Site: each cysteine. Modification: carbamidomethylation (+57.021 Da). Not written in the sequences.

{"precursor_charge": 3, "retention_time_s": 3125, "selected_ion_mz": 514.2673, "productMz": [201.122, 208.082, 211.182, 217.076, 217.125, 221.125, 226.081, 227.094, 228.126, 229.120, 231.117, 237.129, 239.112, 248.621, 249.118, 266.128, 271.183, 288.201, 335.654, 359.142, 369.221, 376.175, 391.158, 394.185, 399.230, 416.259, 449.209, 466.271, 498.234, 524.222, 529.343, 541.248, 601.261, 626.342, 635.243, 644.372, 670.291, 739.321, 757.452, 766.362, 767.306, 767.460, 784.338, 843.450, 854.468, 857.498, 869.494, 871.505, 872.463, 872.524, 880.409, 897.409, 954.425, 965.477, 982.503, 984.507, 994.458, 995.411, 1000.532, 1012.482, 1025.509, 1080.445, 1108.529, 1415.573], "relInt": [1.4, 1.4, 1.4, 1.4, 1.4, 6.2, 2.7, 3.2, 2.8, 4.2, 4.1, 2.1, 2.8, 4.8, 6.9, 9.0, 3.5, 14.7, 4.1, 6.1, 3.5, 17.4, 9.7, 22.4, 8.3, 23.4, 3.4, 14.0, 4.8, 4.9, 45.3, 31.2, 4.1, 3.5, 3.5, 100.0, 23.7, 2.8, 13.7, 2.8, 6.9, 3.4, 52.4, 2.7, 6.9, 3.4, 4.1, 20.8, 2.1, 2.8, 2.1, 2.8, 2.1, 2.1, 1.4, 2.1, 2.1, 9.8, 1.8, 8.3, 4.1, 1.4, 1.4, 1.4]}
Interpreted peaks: y2 +LR (288.20); y3 +Q (416.26); y4 +L (529.34); y5 +D (644.37); y6 +L (757.45); y7 +N (871.51); y8 +E (1000.53); b2 +HQ (266.13); b3 +Q (394.19); b4 +F (541.25); b5 +E (670.29); b5++ (335.65); b6 +N (784.34); b7 +L (897.41); b7++ (449.21); y3-NH3 (399.23); y7-NH3 (854.47); b3-H2O (376.18); b4-NH3 (524.22); b6-NH3 (767.31); b7-NH3 (880.41); b8-NH3 (995.41); int FEN (391.16)
Rank 1: HQQFENLDLQLR (prob. 0.99)
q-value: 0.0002

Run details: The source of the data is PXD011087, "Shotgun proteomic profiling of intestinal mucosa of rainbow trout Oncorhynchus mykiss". Sample: Oncorhynchus mykiss. Experimental condition: material: posterior intestinal mucosa; treatment: Yersinia ruckeri biotype 2 (A7959-11) bath exposure; time: 3 days post exposure; extract: FASP tryptic digest. The enzyme used for digestion was trypsin. Measurements were performed with TripleTOF 5600 as the instrument.